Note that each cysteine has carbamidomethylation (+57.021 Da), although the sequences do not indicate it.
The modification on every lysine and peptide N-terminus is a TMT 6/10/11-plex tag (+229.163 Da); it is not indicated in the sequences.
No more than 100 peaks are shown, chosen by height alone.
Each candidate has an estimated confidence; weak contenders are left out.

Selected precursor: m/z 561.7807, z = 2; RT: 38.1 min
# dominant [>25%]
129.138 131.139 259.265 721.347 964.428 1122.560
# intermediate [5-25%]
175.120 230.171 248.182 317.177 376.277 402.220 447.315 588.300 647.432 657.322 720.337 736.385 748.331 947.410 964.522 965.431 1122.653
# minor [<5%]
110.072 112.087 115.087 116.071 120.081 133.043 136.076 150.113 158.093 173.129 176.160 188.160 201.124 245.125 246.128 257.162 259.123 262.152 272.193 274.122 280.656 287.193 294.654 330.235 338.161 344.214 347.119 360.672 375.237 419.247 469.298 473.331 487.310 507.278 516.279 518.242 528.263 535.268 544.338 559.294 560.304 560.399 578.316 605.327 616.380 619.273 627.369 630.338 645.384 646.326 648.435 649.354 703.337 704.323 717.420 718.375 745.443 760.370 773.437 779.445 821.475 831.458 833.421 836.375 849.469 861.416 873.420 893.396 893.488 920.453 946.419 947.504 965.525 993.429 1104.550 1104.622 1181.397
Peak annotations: 175.120 y1 +R, 262.152 y2 +S, 375.237 y3 +I, 535.268 y4 +C, 721.347 y5 +W, 836.375 y6 +D, 287.193 b1 +G, 402.220 b2 +D, 588.300 b3 +W, 748.331 b4 +C, 861.416 b5 +I, 158.093 y1-NH3, 245.125 y2-NH3, 518.242 y4-NH3, 703.337 y5-H2O, 704.323 y5-NH3, 720.337 a4, 833.421 a5, 1122.560 prec, 112.087 imm(R-NH3), 133.043 imm(C(cam)), 230.171 tag ion, 129.138 tag reporter, 131.139 tag reporter
Peptide call: GDWCISR
Confidence in the match: confident, 99%
Modifications: only the fixed ones
Calculated monoisotopic mass: 1121.5491 Da
Explained intensity: 44%
Backbone bonds with an ion: 6 of 6
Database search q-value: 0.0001
Protein: Isoleucine--tRNA ligase (ileS, Q45477)
Species: Bacillus subtilis
Neutral mass: 1121.547 Da
Probably mixed in: NYAASLVR, charge 2, m/z 561.83; its peaks: 507.278 b2, 578.316 b3, 616.380 y6, 649.354 b4, 736.385 b5, 779.445 y7, 849.469 b6

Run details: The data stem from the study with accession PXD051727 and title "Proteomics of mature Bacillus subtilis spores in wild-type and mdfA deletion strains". Derived from Bacillus subtilis PY79. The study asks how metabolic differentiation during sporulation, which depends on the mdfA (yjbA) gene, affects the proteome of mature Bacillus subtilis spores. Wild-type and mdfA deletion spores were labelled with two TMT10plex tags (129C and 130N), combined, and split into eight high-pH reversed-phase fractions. The sample: strain: PY79; material: mature spores; extract: high pH reversed-phase peptide fraction; fraction: 4. Proteolytic enzyme: trypsin. The mass spectrometer used for acquisition was Orbitrap Fusion.